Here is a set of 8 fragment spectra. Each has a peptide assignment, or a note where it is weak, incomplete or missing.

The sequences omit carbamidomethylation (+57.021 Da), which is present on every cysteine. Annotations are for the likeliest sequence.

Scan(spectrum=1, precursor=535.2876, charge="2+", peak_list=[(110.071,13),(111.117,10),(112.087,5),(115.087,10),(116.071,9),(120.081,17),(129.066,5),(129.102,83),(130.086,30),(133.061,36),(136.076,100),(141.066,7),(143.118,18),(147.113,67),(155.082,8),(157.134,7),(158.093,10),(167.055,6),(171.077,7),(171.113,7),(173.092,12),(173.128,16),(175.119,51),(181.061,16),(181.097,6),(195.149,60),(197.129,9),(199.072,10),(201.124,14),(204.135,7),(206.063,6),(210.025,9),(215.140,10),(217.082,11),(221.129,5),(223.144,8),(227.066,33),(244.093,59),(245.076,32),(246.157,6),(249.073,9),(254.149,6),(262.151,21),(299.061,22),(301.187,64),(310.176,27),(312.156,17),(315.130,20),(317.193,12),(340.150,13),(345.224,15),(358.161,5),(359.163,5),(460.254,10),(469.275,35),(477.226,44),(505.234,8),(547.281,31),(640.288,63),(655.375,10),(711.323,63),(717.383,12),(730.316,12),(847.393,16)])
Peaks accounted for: y_1-H2O = 129.102, y_1-NH3 = 130.086, y_1 = 147.113, y_2 = 204.135, b_2-NH3 = 227.066, b_2 = 244.093, y_3 = 301.187, b_3 = 315.130, y_5 = 469.275, y_7 = 655.375
Sequences that fit:
- DQAVSVPAPGK isolated at M+1 [99%]
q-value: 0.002 | Precursor neutral mass: 1068.561 Da (M+1 peak)

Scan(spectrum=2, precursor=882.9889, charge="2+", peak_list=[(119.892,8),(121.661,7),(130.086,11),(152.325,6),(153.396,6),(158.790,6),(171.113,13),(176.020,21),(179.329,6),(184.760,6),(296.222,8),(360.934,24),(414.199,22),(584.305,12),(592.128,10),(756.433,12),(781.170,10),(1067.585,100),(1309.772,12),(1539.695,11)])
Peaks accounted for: y_1-NH3 = 130.086, b_2 = 171.113, b_4 = 414.199, b_6 = 584.305, y_6 = 756.433, y_9 = 1067.585
Sequences that fit:
- VAQDLGIPVDQRPIDK isolated at M+1 [90%]
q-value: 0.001 | Precursor neutral mass: 1763.963 Da (M+1 peak)

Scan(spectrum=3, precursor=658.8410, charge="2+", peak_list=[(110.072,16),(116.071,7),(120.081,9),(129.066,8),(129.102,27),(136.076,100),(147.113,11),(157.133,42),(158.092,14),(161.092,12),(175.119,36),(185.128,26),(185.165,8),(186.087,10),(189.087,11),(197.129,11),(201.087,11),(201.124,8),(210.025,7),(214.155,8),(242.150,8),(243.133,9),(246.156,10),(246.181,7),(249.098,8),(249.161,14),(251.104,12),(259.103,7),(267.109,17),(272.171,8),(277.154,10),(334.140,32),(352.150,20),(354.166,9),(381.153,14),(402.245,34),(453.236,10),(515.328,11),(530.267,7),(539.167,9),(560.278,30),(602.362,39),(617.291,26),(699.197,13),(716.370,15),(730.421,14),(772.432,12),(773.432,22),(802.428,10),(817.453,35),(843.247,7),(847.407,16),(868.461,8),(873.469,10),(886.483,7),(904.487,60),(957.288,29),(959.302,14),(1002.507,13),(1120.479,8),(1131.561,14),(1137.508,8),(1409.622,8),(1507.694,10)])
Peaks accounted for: y_1-NH3 = 158.092, y_1 = 175.119, a_2 = 214.155, b_2 = 242.150, b_3-NH3 = 354.166, b_4-NH3 = 453.236, y_6 = 530.267, y_8 = 716.370, y_9 = 847.407
Sequences that fit:
- QLEVMVSGPGSGR [85%]
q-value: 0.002 | Precursor neutral mass: 1315.667 Da

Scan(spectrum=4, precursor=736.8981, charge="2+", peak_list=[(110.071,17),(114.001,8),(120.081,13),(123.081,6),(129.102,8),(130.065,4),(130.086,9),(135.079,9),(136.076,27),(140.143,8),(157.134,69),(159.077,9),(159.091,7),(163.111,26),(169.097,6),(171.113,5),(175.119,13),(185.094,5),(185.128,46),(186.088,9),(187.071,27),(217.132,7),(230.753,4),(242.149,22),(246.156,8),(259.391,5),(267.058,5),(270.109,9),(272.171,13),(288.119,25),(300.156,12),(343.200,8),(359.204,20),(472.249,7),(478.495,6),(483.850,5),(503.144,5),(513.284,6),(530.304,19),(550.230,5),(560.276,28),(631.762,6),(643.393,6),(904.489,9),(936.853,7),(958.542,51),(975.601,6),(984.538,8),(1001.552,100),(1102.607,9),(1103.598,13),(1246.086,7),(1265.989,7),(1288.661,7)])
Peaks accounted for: immonium F = 120.081, a_2 = 157.134, GE-CO internal = 159.077, LG internal = 171.113, y_1 = 175.119, b_2 = 185.128, GE internal = 187.071, b_3 = 242.149, GET-H2O internal = 270.109, y_2 = 272.171, GET internal = 288.119, LGE internal = 300.156, y_3 = 359.204, y_4-NH3 = 513.284, y_4 = 530.304, y_5 = 643.393, y_7 = 904.489, y_8-NH3 = 984.538, y_8 = 1001.552, y_9 = 1102.607, y_11 = 1288.661
Sequences that fit:
- ALGETPFNIK(carb)SPR [90%]
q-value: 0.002 | Precursor neutral mass: 1471.782 Da

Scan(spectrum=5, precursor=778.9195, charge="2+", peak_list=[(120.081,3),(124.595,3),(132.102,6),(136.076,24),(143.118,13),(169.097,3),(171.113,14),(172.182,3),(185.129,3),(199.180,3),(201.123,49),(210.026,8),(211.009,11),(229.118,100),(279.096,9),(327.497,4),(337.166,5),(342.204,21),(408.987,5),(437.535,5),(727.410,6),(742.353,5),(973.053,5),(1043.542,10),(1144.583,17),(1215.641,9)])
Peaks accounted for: y_1 = 132.102, GL-CO internal = 143.118, GL internal = 171.113, LA internal = 185.129, a_2 = 201.123, b_2 = 229.118, b_3 = 342.204, b_7 = 727.410, y_10 = 1043.542, y_11 = 1144.583, y_12 = 1215.641
Sequences that fit:
- VELATGRPNTN(deam)TGLL [45%]
- VELATGRPN(deam)TNTGLL [40%]
Precursor neutral mass: 1555.824 Da

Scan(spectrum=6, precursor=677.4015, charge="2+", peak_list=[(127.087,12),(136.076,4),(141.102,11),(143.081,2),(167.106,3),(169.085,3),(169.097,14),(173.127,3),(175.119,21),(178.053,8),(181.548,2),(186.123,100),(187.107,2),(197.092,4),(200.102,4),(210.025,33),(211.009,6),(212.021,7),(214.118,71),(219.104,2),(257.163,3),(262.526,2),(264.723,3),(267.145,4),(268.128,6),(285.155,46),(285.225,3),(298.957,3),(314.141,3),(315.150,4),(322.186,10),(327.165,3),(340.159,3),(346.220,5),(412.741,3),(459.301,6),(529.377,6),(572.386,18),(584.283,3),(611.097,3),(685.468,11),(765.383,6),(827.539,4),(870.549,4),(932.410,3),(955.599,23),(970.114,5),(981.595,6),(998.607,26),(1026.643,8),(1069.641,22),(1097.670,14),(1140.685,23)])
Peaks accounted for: AA internal = 143.081, y_1 = 175.119, a_2 = 186.123, b_2-NH3 = 197.092, AAG internal = 200.102, b_2 = 214.118, a_3 = 257.163, b_3-H2O = 267.145, b_3-NH3 = 268.128, b_3 = 285.155, y_2 = 346.220, y_3 = 459.301, y_4 = 572.386, y_5 = 685.468, b_9-NH3 = 765.383, y_7 = 870.549, y_9 = 998.607, y_10 = 1069.641, y_11 = 1140.685
Sequences that fit:
- NVAAGANAILLK(carb)R [90%]
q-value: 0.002 | Precursor neutral mass: 1352.788 Da

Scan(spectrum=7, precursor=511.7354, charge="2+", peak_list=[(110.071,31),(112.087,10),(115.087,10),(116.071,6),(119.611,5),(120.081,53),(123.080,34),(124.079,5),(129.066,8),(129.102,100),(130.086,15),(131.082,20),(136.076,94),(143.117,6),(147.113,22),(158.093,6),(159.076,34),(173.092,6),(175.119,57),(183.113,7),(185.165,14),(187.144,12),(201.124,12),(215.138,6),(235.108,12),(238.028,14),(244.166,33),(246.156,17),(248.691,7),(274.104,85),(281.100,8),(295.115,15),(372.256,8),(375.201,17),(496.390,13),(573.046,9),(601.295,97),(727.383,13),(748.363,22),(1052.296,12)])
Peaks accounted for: immonium R-NH3 = 112.087, immonium F = 120.081, a_2 = 131.082, y_1-NH3 = 158.093, b_2 = 159.076, y_1 = 175.119, b_3 = 274.104, y_3 = 375.201, y_5 = 601.295, y_6 = 748.363
Sequences that fit:
- TGDFPEAER isolated at M+1 [99%]
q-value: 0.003 | Precursor neutral mass: 1021.456 Da (M+1 peak)

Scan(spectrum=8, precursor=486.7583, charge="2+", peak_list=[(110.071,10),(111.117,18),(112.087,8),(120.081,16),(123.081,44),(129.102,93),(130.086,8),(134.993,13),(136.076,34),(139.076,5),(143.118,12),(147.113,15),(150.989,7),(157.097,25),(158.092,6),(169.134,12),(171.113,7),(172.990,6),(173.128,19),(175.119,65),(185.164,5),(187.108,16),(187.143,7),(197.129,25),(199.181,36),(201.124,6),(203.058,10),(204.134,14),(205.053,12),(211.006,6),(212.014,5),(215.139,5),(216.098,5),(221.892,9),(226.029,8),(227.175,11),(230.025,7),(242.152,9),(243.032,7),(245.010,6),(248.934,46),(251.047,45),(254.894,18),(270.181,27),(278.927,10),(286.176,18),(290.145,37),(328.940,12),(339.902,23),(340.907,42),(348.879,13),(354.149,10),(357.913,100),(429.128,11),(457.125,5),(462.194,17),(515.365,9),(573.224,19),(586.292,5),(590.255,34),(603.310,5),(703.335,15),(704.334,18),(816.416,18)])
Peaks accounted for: immonium R-NH3 = 112.087, a_2 = 129.102, b_2 = 157.097, y_1-NH3 = 158.092, y_1 = 175.119, b_3 = 270.181, y_2 = 290.145, y_4 = 462.194, y_5-NH3 = 573.224, y_5 = 590.255, y_6 = 703.335, y_7 = 816.416
Sequences that fit:
- GVLIQGN(deam)DR [99%]
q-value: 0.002 | Precursor neutral mass: 971.502 Da

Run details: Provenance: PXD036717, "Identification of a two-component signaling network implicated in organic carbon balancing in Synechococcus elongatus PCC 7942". The sample is from Synechococcus elongatus PCC 7942 = FACHB-805. The enzyme used for digestion was trypsin. Source instrument: Q Exactive. The peak lists were processed by MaxQuant, which moves fragments of known charge to their 1+ m/z.